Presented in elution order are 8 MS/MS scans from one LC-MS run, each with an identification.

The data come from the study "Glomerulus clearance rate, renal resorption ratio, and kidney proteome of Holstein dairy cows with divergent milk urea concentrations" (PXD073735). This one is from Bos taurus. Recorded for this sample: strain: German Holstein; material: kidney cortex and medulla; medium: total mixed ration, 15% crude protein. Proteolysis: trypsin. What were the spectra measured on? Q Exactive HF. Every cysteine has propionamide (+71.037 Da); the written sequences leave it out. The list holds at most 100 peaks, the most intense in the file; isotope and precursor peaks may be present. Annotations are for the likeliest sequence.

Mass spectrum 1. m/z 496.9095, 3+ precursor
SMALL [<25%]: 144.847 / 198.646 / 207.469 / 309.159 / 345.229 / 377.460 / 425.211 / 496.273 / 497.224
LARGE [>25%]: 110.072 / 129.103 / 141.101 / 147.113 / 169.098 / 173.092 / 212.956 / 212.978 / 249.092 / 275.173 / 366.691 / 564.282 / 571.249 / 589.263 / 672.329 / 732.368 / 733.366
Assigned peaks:
129.103 → y1-18
141.101 → internal PA-28
147.113 → y1
169.098 → internal PA
173.092 → b2
275.173 → y3
309.159 → y7-18^2
366.691 → y8^2
564.282 → y6
571.249 → b6-18
589.263 → b6
732.368 → y8
733.366 → y8 M+1
Putative IDs:
1. TAQSNSPAPASAMAGK (90%)
From protein: Vesicle-associated membrane protein-associated protein B (VAPB, A2VDZ9) | Order taken from the database: T1-A2, Q3-S6, P7-A8, P9-A10, S11-M13, A14-G15

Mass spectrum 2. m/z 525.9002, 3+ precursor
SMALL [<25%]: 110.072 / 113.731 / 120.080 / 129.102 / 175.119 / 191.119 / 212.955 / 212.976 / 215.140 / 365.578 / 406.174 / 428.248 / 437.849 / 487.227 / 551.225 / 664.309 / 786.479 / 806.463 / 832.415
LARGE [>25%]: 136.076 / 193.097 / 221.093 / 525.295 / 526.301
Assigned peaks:
136.076 → Imm-Y
175.119 → y1
193.097 → a2
215.140 → internal TL
221.093 → b2
406.174 → internal GYGQ
487.227 → y4-64
551.225 → y4
664.309 → y5
Putative IDs:
1. GYGYGQGAGTLNM(ox)DR (90%)
From protein: Cysteine and glycine-rich protein 2 (CSRP2, Q32LE9) | Order taken from the database: G1-Y2, G3-T10, N12-D14

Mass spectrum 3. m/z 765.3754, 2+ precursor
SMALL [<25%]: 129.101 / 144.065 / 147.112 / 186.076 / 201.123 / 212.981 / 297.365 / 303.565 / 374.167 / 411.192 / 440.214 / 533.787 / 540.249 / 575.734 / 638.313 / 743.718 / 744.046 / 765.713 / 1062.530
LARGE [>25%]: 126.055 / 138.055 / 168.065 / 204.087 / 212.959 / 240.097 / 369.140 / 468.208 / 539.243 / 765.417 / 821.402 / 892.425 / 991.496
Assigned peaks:
129.101 → y1-18
147.112 → y1
240.097 → b2
369.140 → b3
440.214 → a4
468.208 → b4
539.243 → b5
540.249 → b5 M+1
638.313 → b6
821.402 → y9
892.425 → y10
991.496 → y11
1062.530 → y12
Putative IDs:
1. (pyro)-QQEVAVAGASSPTSSK (90%)
From protein: Golgi resident protein GCP60 (ACBD3, F1MRE5) | Order taken from the database: Q1-Q2, G8-S15

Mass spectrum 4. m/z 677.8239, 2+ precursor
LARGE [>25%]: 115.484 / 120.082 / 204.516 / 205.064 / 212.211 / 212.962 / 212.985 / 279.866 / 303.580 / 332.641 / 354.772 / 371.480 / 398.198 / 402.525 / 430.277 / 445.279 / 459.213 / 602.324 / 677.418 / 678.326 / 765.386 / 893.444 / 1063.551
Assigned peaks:
205.064 → b2
430.277 → y4
602.324 → y6
765.386 → y7
893.444 → y8
1063.551 → y10
Putative IDs:
1. M(ox)GSGIQYGDAALR (99%)
From protein: Ras-related protein Rab-4A (RAB4A, Q2TBH7) | Order taken from the database: M1-G2, G4-I5, G8-D9, A10-R13

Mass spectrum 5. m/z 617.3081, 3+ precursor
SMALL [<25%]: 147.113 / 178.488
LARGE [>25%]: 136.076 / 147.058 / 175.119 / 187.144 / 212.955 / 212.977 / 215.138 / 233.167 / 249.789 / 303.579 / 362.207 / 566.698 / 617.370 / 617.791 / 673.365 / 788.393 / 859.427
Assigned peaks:
175.119 → y1
187.144 → a2
215.138 → b2
362.207 → b3
673.365 → y5
788.393 → y6
859.427 → y7
Putative IDs:
1. TLFIQCDVADQEQLR (90%)
From protein: 15-hydroxyprostaglandin dehydrogenase [NAD(+)] (HPGD, Q3T0C2) | Order taken from the database: T1-L2, I4-V8, Q11-L14

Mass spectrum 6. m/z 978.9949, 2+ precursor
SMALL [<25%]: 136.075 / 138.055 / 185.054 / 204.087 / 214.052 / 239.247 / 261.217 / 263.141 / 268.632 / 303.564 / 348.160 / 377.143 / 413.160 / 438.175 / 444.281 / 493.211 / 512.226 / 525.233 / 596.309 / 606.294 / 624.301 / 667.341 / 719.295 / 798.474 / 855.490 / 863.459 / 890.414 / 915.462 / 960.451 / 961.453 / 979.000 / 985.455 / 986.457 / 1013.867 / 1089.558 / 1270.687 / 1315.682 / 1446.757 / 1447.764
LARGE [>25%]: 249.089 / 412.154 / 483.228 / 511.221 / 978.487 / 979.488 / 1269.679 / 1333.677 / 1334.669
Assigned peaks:
136.075 → Imm-Y
249.089 → b2
412.154 → b3
413.160 → b3 M+1
444.281 → y4
483.228 → a4
493.211 → b4-18
511.221 → b4
512.226 → b4 M+1
596.309 → a5
606.294 → b5-18
624.301 → b5
667.341 → y13^2
798.474 → y8
855.490 → y9
1089.558 → y11
1269.679 → y13-64
1270.687 → y13-64 M+1
1315.682 → y13-18
1333.677 → y13
1334.669 → y13 M+1
1446.757 → y14
1447.764 → y14 M+1
Putative IDs:
1. TM(ox)YVIPFSM(ox)GPLGSPLSK (90%)
From protein: Phosphoenolpyruvate carboxykinase, cytosolic [GTP] (PCK1, Q8HYZ4) | Order taken from the database: T1-M2, P6-F7, S8-M9, P11-S14, P15-K18

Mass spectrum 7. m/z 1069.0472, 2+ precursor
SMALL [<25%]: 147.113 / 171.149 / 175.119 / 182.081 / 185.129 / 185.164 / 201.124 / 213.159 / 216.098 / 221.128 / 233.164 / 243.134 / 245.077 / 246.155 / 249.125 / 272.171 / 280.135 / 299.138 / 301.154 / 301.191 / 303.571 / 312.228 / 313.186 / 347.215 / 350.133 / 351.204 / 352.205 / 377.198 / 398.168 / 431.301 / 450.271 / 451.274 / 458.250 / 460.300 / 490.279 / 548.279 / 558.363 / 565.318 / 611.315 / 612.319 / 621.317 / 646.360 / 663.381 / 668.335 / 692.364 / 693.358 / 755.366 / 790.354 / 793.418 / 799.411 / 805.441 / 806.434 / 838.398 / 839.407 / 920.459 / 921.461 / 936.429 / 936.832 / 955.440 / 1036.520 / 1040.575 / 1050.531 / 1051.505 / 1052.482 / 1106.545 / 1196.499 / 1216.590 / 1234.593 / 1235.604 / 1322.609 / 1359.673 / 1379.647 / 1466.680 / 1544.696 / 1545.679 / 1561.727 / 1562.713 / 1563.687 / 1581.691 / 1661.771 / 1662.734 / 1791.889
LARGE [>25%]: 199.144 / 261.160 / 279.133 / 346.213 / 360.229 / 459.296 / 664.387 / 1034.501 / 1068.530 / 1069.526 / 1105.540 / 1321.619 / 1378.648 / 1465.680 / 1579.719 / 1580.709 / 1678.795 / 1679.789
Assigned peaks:
171.149 → a2
175.119 → y1
185.129 → internal LA
185.164 → internal LV-28
199.144 → b2
213.159 → internal LV
233.164 → internal FL-28
246.155 → y2
261.160 → internal FL
346.213 → b3
347.215 → b3 M+1
360.229 → internal VFL
377.198 → y3
431.301 → a4
459.296 → b4
460.300 → b4 M+1
490.279 → y4
558.363 → b5
621.317 → y5
692.364 → y6
790.354 → y15^2
805.441 → y7
920.459 → y8
921.461 → y8 M+1
1034.501 → y9
1105.540 → y10
1106.545 → y10 M+1
1216.590 → y11-18
1234.593 → y11
1235.604 → y11 M+1
1321.619 → y12
1378.648 → y13
1379.647 → y13 M+1
1465.680 → y14
1466.680 → y14 M+1
1561.727 → y15-18
1562.713 → y15-17
1579.719 → y15
1580.709 → y15 M+1
1661.771 → y16-17
1678.795 → y16
1679.789 → y16 M+1
1791.889 → y17
Putative IDs:
1. VVFLVNSGSEANDLAMLMAR (99%)
From protein: Alanine--glyoxylate aminotransferase 2, mitochondrial (AGXT2, Q17QF0) | Order taken from the database: none

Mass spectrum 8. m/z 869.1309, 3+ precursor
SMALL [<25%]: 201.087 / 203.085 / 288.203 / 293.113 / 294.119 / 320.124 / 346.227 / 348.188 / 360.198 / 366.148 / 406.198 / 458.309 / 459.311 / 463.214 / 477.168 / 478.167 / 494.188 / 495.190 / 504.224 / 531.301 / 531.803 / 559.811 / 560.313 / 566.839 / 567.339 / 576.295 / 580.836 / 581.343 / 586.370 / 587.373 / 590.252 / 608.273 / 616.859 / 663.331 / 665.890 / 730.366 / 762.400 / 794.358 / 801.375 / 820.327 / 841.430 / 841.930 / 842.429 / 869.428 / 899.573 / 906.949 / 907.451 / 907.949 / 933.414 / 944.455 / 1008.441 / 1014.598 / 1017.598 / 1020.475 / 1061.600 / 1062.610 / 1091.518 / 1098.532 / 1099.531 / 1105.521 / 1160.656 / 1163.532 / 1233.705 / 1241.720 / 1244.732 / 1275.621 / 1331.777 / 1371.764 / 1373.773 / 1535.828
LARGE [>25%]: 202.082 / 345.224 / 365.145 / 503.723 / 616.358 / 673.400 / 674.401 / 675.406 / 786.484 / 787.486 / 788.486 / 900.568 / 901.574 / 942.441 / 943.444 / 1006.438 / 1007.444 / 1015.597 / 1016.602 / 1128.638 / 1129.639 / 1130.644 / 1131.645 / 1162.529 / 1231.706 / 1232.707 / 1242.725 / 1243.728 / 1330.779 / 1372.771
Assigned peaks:
360.198 → y3
503.723 → y8^2
504.224 → y8^2 M+1
531.301 → b10^2
531.803 → b10^2 M+1
580.836 → b11^2
581.343 → b11^2 M+1
616.358 → b12^2
616.859 → b12^2 M+1
665.890 → b13^2
730.366 → y6-64
794.358 → y6
942.441 → y8-64
943.444 → y8-64 M+1
944.455 → y8-64 M+2
1006.438 → y8
1007.444 → y8 M+1
1008.441 → y8 M+2
1061.600 → b10
1062.610 → b10 M+1
1098.532 → y10-64
1099.531 → y10-64 M+1
1105.521 → y9
1160.656 → b11
1162.529 → y10
1163.532 → y10 M+1
1231.706 → b12
1232.707 → b12 M+1
1233.705 → b12 M+2
1275.621 → y11
1330.779 → b13
1331.777 → b13 M+1
Putative IDs:
1. LLLAHPSITDVAVIGVPDM(ox)TWGQR (99%)
From protein: Malonate--CoA ligase ACSF3, mitochondrial (ACSF3, Q58DN7) | Order taken from the database: L1-D10, P17-D18, M19-W21, G22-R24
Looks chimeric with: SNYELNDILSQLGIR [z=2] - b2 202.082, y2 288.203, y3 345.224, b3 365.145, y4 458.309, b4 494.188, y5 586.370, y6 673.400, y7 786.484, y9 1014.598, y10 1128.638, y11 1241.720